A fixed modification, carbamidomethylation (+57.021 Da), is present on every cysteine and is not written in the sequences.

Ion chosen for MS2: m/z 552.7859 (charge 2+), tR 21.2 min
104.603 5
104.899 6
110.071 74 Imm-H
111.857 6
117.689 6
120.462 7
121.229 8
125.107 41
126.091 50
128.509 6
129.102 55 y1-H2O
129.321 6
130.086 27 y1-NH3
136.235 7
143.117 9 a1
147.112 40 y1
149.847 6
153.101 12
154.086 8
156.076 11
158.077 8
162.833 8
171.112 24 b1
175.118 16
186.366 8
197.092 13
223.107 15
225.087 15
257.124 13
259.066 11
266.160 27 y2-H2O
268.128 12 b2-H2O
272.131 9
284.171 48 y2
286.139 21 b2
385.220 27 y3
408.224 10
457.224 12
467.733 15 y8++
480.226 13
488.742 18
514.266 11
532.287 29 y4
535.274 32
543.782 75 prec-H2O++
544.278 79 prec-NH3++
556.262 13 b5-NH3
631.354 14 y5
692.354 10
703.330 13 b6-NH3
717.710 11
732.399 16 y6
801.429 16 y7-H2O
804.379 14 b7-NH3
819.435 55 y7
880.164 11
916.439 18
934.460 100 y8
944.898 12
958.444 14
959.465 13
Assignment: (ac)-KDSTVFTHK (0.90)
Mods: acetylation on the N-terminus | Chemical formula: C49H77N13O16 | Calculated monoisotopic mass: 1103.5611 Da | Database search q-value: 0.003 | Source protein: Transporter (Fjoh_5008, A5F9W0) | Location: 146-154 | Taxon: Flavobacterium johnsoniae | Residues the ladder does not order: none

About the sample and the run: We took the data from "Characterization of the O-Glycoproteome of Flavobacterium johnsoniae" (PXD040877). In terms of species, the sample is from Flavobacterium johnsoniae UW101. Experimental condition: strain: UW101; extract: SDS-PAGE gel bands, trypsin digest. The protease here was trypsin. Acquisition instrument: Orbitrap Fusion Lumos.